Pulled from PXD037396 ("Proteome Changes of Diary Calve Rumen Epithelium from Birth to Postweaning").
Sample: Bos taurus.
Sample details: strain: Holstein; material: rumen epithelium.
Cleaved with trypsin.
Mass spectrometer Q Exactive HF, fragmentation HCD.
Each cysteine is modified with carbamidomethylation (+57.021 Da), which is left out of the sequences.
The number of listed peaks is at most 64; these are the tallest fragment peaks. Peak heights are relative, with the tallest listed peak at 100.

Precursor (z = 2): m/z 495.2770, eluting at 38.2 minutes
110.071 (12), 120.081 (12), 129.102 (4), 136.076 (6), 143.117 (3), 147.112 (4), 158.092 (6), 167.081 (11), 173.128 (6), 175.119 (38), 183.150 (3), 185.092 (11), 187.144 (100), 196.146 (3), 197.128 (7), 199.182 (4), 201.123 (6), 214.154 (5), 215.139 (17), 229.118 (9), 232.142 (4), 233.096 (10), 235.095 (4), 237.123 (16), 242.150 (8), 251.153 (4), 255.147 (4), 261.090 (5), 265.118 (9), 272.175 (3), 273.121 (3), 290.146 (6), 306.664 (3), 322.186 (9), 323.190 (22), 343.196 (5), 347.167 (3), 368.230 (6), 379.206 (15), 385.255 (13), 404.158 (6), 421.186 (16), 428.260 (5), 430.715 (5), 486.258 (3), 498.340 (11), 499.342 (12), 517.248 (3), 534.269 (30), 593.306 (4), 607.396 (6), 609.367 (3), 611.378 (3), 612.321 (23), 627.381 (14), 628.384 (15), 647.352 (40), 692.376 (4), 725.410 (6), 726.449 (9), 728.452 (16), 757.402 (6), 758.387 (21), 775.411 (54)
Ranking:
  TLQLLMDR: 0.99
Modified residues: none
Elemental formula: C42H76N12O13S
Monoisotopic mass: 988.5376 Da
Error: +1.9 ppm
Cleavages seen: 6 of 7
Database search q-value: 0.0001
Source protein: Eukaryotic translation initiation factor 3 subunit H (EIF3H, Q56JZ5)
Protein's organism: Bos taurus
Fragment ions:
y1	175.119
y2	290.146
y3	421.186
y4	534.269
y5	647.352
y6	775.411
b2	215.139
b3	343.196
y1-NH3	158.092
y2-NH3	273.121
y3-NH3	404.158
y4-NH3	517.248
y6-H2O	757.402
y6-NH3	758.387
y6-H2O(2+)	379.206
b2-H2O	197.128
a2	187.144
internal LQ-CO	214.154
internal LQ	242.150